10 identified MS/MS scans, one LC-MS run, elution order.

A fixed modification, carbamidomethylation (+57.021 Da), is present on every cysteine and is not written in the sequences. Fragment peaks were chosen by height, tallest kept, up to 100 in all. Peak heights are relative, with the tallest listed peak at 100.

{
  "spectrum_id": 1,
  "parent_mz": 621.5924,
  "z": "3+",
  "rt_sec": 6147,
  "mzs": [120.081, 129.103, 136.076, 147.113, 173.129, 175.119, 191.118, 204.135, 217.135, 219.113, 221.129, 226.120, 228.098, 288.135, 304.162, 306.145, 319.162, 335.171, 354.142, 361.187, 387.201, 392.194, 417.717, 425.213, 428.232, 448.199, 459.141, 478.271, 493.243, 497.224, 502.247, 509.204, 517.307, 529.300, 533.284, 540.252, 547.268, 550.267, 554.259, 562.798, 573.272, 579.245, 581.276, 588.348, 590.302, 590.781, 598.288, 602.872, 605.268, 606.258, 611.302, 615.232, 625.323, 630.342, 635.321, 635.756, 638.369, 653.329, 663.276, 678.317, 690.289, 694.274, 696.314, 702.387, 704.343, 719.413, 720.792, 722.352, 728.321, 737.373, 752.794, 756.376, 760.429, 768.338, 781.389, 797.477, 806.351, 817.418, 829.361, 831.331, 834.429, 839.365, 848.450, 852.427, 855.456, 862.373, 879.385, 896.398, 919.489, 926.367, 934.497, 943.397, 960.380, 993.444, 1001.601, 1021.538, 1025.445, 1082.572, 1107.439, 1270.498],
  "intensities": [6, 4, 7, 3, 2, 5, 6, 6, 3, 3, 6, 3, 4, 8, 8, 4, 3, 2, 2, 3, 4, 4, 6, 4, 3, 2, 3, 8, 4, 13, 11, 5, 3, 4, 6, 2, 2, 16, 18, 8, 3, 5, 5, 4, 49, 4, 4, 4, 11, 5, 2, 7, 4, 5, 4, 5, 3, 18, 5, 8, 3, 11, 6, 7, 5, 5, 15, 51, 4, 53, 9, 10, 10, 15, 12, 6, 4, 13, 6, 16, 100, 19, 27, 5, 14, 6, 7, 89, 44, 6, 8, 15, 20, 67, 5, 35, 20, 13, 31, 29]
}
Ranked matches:
1. STGISM[Oxidation]YFEHDMEDGK: 90%
Neutral mass: 1861.755 Da; Residues the ladder does not order: S1-I4, S5-M6
What each peak is:
147.113,y1
204.135,y2
319.162,y3
448.199,y4
579.245,y5
694.274,y6
831.331,y7
960.380,y8
1107.439,y9
1270.498,y10
635.756,y10 2+
752.794,y12 2+
129.103,y1-H2O
720.792,y12-CH4SO 2+
228.098,b3-H2O
120.081,immonium F
136.076,immonium Y
Looks chimeric with: SLSHEVQDEPFGWTAR (3+), giving y1 175.119, b4 425.213, y4 533.284, b5 554.259, y5 590.302, b6 653.329, y6 737.373, b7 781.389, y7 834.429

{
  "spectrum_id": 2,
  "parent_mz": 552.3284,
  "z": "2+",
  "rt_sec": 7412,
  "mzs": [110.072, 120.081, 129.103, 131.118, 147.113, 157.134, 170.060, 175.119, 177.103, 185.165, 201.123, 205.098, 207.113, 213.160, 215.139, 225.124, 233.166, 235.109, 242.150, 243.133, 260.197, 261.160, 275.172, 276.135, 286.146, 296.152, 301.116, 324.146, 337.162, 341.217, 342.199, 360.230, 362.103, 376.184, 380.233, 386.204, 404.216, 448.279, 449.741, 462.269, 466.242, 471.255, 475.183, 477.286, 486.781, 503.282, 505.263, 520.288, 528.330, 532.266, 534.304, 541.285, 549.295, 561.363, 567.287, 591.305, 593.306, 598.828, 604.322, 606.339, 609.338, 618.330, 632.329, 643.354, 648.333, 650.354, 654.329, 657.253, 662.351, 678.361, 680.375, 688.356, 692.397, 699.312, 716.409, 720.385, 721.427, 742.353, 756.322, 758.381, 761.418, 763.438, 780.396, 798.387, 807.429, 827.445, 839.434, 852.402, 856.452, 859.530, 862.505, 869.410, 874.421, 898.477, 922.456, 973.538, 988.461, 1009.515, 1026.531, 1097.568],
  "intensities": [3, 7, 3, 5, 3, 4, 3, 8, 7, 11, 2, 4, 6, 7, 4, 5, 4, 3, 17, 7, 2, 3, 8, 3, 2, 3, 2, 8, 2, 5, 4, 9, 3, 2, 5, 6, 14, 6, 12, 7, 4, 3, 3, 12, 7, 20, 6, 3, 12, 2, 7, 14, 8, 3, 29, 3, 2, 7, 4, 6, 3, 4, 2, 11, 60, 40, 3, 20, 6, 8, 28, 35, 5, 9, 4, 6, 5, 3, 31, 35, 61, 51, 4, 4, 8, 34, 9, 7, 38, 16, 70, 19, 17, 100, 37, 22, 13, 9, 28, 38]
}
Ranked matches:
1. LQVLFVEGAK: 99%
Neutral mass: 1102.642 Da; Residues the ladder does not order: L1-Q2, G8-A9
What each peak is:
147.113,y1
275.172,y3
404.216,y4
503.282,y5
650.354,y6
763.438,y7
862.505,y8
242.150,b2
341.217,b3
129.103,y1-H2O
201.123,y2-NH3
386.204,y4-H2O
973.538,y9-NH3
486.781,y9-H2O 2+
225.124,b2-NH3
360.230,VLF internal
120.081,immonium F
Looks chimeric with: LVLEVAQHLGESTVR (3+), giving y1 175.119, b2 213.160, y4 462.269, y6 648.333, y7 761.418, y8 898.477, y9 1026.531, y10 1097.568

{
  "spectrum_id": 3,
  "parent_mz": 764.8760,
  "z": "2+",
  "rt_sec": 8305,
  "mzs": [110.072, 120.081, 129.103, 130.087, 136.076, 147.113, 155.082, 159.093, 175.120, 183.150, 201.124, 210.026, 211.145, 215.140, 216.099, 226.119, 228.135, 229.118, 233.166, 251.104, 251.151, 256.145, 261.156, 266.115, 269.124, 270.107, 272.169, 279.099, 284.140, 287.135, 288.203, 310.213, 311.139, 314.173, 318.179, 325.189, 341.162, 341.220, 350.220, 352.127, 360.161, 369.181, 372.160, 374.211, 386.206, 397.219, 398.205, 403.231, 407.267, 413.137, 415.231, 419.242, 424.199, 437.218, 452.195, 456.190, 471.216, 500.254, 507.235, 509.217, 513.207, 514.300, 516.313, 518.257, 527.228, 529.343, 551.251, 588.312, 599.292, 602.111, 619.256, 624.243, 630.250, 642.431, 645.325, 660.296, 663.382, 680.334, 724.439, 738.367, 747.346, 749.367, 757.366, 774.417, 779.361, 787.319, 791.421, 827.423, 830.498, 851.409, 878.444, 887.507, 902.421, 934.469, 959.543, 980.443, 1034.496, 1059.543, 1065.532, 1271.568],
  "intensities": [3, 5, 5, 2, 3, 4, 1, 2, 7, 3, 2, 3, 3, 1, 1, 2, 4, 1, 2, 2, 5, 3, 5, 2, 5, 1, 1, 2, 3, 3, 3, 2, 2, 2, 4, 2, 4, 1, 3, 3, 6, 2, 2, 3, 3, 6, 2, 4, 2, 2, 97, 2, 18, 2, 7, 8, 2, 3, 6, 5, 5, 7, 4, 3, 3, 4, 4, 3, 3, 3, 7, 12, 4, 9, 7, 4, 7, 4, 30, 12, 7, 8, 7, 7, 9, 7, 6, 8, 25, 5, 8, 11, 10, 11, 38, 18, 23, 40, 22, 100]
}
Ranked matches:
1. EGPWGDYPLVPGNK: 99%
Neutral mass: 1527.737 Da; Residues the ladder does not order: E1-W4, P8-L9
What each peak is:
147.113,y1
261.156,y2
318.179,y3
415.231,y4
514.300,y5
724.439,y7
887.507,y8
1059.543,y10
527.228,b5
129.103,y1-H2O
130.087,y1-NH3
397.219,y4-H2O
398.205,y4-NH3
266.115,b3-H2O
452.195,b4-H2O
509.217,b5-H2O
624.243,b6-H2O
787.319,b7-H2O
269.124,PGN internal
310.213,PLV internal
341.162,GPW internal
374.211,YPL internal
407.267,PLVP internal
456.190,PWGD internal
619.256,PWGDY internal
136.076,immonium Y
159.093,immonium W

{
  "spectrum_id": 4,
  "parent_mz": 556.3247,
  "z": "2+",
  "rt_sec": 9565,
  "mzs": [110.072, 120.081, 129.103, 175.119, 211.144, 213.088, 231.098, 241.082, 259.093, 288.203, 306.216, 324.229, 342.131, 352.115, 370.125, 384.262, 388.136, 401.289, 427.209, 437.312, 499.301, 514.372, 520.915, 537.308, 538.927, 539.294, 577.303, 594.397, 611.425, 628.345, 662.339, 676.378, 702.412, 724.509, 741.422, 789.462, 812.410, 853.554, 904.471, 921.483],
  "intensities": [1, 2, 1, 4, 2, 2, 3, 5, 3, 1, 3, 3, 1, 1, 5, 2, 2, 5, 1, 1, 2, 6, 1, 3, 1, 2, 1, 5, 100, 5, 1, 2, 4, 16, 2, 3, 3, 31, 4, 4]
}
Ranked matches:
1. EEELPLLIR: 99%
Neutral mass: 1110.635 Da; Residues the ladder does not order: none
What each peak is:
175.119,y1
288.203,y2
401.289,y3
514.372,y4
611.425,y5
306.216,y5 2+
724.509,y6
853.554,y7
259.093,b2
388.136,b3
384.262,y3-NH3
594.397,y5-NH3
241.082,b2-H2O
370.125,b3-H2O
231.098,a2
211.144,LP internal
324.229,LPL internal
437.312,LPLL internal
Looks chimeric with: AFAHITGGGLLENIPR (3+), giving b4 427.209, y4 499.301, y5 628.345, y6 741.422, b9 812.410

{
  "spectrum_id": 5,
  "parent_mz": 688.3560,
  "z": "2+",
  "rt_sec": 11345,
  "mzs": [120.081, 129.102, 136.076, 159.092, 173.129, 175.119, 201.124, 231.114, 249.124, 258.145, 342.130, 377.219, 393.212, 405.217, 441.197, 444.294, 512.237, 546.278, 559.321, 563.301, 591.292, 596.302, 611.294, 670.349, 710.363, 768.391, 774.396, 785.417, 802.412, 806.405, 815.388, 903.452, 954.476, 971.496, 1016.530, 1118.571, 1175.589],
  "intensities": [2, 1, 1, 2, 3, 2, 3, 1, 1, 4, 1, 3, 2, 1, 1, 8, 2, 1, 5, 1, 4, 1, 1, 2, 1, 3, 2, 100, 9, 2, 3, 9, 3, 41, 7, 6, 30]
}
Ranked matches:
1. SLGFWPEDVAVR: 99%
Neutral mass: 1374.697 Da; Residues the ladder does not order: S1-L2, P6-E7, V9-V11
What each peak is:
175.119,y1
444.294,y4
559.321,y5
785.417,y7
393.212,y7 2+
971.496,y8
1118.571,y9
1175.589,y10
201.124,b2
258.145,b3
405.217,b4
591.292,b5
670.349,y6-H2O
768.391,y7-NH3
954.476,y8-NH3
173.129,a2
377.219,a4
563.301,a5
342.130,PED internal
441.197,PEDV internal
512.237,PEDVA internal
120.081,immonium F
159.092,immonium W

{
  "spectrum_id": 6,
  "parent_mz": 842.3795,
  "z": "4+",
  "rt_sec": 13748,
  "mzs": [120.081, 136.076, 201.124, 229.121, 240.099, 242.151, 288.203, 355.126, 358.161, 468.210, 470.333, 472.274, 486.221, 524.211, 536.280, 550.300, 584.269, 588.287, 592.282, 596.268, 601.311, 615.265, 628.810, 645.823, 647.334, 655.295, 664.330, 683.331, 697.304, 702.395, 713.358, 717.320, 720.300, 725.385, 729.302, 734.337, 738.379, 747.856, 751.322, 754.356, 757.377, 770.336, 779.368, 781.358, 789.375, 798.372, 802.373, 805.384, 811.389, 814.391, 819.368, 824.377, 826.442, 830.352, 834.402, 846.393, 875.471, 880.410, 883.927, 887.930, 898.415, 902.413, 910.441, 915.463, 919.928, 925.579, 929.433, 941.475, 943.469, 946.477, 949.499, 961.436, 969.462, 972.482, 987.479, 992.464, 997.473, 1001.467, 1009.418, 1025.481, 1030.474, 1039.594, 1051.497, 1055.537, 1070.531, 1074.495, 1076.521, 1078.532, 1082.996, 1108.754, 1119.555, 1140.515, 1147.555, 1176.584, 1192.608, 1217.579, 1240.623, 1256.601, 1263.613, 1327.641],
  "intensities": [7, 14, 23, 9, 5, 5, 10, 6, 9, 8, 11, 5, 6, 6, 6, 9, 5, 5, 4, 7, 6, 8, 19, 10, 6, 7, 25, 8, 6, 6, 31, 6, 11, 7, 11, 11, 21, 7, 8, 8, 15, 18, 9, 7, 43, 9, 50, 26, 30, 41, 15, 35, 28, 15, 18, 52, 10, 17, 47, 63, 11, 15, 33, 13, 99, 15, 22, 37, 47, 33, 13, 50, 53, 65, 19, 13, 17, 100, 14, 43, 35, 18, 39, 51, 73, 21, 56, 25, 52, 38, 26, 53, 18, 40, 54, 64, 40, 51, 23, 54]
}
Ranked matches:
1. DLEQENLSSADYYFNSYAHFGIHEEM[Oxidation]IK: 99%
Neutral mass: 3365.489 Da; Residues the ladder does not order: D1-L2, L7-S8, S9-A10, S16-Y17, H23-E24, E25-K28
What each peak is:
536.280,y4
802.373,y6
915.463,y7
972.482,y8
1119.555,y9
1256.601,y10
628.810,y10 2+
1327.641,y11
664.330,y11 2+
789.375,y13 2+
846.393,y14 2+
919.928,y15 2+
1001.467,y16 2+
1082.996,y17 2+
1140.515,y18 2+
229.121,b2
358.161,b3
486.221,b4
615.265,b5
729.302,b6
929.433,b8
738.379,y6-CH4SO
1192.608,y10-CH4SO
757.377,y13-CH4SO 2+
887.930,y15-CH4SO 2+
969.462,y16-CH4SO 2+
992.464,y16-H2O 2+
1074.495,y17-NH3 2+
468.210,b4-H2O
824.377,b7-H2O
201.124,a2
120.081,immonium F
136.076,immonium Y

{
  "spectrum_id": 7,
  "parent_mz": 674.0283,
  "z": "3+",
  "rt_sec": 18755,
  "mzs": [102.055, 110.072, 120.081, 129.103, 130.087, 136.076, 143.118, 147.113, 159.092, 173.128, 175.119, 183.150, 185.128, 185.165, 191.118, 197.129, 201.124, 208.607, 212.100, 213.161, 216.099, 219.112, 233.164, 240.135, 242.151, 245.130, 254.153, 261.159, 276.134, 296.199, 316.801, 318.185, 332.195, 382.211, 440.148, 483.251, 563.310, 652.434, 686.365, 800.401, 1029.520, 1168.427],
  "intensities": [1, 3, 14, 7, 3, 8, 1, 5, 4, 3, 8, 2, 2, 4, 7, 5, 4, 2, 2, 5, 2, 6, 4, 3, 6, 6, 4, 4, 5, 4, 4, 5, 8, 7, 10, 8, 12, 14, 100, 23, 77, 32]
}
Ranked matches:
1. AFLFQLASLGATNPEVWR: 90%
Neutral mass: 2019.063 Da; Residues the ladder does not order: A1-F2, F4-L9, G10-T12, P14-W17
What each peak is:
175.119,y1
686.365,y5
800.401,y6
1029.520,y9
219.112,b2
332.195,b3
191.118,a2
173.128,SL-CO internal
185.128,LA internal
201.124,SL internal
216.099,TN internal
233.164,FL-CO internal
242.151,QL internal
261.159,FL internal
276.134,FQ internal
102.055,immonium E
120.081,immonium F
159.092,immonium W

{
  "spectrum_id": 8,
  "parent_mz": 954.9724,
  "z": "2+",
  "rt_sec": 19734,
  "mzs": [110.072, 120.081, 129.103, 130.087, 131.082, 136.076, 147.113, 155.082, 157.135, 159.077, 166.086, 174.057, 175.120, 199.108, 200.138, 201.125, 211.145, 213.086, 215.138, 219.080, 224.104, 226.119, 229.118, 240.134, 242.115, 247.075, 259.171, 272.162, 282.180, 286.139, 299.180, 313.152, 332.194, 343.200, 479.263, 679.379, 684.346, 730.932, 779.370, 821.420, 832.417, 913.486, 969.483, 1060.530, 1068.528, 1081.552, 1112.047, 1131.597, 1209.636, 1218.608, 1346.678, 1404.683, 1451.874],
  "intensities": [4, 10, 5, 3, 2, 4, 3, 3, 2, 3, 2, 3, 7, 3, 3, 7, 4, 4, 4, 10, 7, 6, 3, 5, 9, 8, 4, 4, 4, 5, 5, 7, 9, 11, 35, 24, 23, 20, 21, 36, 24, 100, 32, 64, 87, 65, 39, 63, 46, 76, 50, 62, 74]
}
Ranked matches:
1. ATSASSSVSAFFSSLFGQK: 90%
Neutral mass: 1907.930 Da; Residues the ladder does not order: A1-V8, F12-S13, S14-L15, G17-Q18
What each peak is:
147.113,y1
332.194,y3
479.263,y4
679.379,y6
913.486,y8
1060.530,y9
1131.597,y10
1218.608,y11
129.103,y1-H2O
130.087,y1-NH3
155.082,b2-H2O
242.115,b3-H2O
313.152,b4-H2O
120.081,immonium F

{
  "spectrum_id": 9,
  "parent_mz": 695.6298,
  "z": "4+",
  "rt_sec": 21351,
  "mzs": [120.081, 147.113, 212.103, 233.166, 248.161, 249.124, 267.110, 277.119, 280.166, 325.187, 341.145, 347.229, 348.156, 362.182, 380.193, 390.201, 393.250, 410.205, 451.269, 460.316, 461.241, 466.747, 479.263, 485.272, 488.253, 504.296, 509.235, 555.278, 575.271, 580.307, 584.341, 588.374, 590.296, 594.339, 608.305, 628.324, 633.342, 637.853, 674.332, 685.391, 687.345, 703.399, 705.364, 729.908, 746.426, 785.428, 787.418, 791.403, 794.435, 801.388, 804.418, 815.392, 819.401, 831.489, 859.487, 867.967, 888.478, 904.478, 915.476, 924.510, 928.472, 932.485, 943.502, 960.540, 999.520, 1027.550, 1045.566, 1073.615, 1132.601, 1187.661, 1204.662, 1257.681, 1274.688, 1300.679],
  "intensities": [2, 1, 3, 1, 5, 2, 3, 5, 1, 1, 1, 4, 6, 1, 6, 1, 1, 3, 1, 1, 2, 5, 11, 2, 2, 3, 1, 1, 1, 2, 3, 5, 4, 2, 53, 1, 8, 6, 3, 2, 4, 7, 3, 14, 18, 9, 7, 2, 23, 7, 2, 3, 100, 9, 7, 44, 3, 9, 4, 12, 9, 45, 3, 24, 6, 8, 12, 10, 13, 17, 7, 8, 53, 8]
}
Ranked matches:
1. HEIVEPNLLFEALSNLEKDQIVTK: 99%
Neutral mass: 2778.490 Da; Residues the ladder does not order: H1-E2, A12-L13
What each peak is:
147.113,y1
248.161,y2
347.229,y3
460.316,y4
588.374,y5
703.399,y6
831.489,y7
960.540,y8
1073.615,y9
1187.661,y10
594.339,y10 2+
1274.688,y11
637.853,y11 2+
729.908,y13 2+
794.435,y14 2+
867.967,y15 2+
924.510,y16 2+
267.110,b2
380.193,b3
479.263,b4
608.305,b5
705.364,b6
819.401,b7
410.205,b7 2+
932.485,b8
466.747,b8 2+
1045.566,b9
685.391,y6-H2O
943.502,y8-NH3
1257.681,y11-NH3
785.428,y14-H2O 2+
362.182,b3-H2O
590.296,b5-H2O
687.345,b6-H2O
801.388,b7-H2O
1027.550,b9-H2O
451.269,a4
580.307,a5
791.403,a7
212.103,PN internal
249.124,FE-CO internal
277.119,FE internal
325.187,PNL internal
341.145,EPN internal
348.156,FEA internal
390.201,LFE internal
461.241,LFEA internal
485.272,NLEK internal
120.081,immonium F
Looks chimeric with: VM[Oxidation]QLWLPAGDTLLEMVVR (3+), giving b4 488.253, y4 504.296, y5 633.342, b5 674.332, y6 746.426, b6 787.418, y10 1132.601

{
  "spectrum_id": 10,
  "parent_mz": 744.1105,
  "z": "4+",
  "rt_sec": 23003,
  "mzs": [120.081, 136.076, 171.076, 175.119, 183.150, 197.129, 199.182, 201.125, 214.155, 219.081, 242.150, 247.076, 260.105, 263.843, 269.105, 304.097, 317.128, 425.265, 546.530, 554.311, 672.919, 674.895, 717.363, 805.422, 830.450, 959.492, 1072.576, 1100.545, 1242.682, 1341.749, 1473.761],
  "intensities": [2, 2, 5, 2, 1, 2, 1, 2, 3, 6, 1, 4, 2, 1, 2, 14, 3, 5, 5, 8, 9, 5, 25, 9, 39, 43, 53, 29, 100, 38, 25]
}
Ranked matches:
1. DMGMQIVTEETEHMVGLLELYEHLR: 99%
Neutral mass: 2972.413 Da; Residues the ladder does not order: D1-M2, M4-E12, H13-M14, G16-L17, H23-L24
What each peak is:
175.119,y1
425.265,y3
554.311,y4
717.363,y5
830.450,y6
959.492,y7
1072.576,y8
1242.682,y10
1341.749,y11
805.422,y13 2+
247.076,b2
304.097,b3
219.081,a2
201.125,VT internal
214.155,QI-CO internal
242.150,QI internal
260.105,MQ internal
269.105,HM internal
317.128,GMQ internal
136.076,immonium Y

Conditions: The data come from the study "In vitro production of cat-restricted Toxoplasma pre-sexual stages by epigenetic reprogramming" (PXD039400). Species in the dataset: Homo sapiens and Toxoplasma gondii RH. The study tests whether the transcription factors AP2XII-1 and AP2XI-2 repress merozoite genes in Toxoplasma tachyzoites. Human fibroblasts were infected with an RH strain in which both factors carry auxin-inducible degrons. The cells were treated with indole-3-acetic acid for 24, 32 or 48 h or mock-treated, and whole-proteome changes were measured in three biological replicates per condition. Recorded for this sample: strain: RH AP2XII-1 mAID / AP2XI-2 mAID; material: infected human foreskin fibroblast cells; genotype: AP2XII-1 and AP2XI-2 conditional double knockdown (auxin-inducible degron); treatment: indole-3-acetic acid (AP2 depletion); time: 48 h; medium: DMEM with 10% fetal bovine serum. The enzyme used for digestion was trypsin. MS/MS acquired on Q Exactive HF.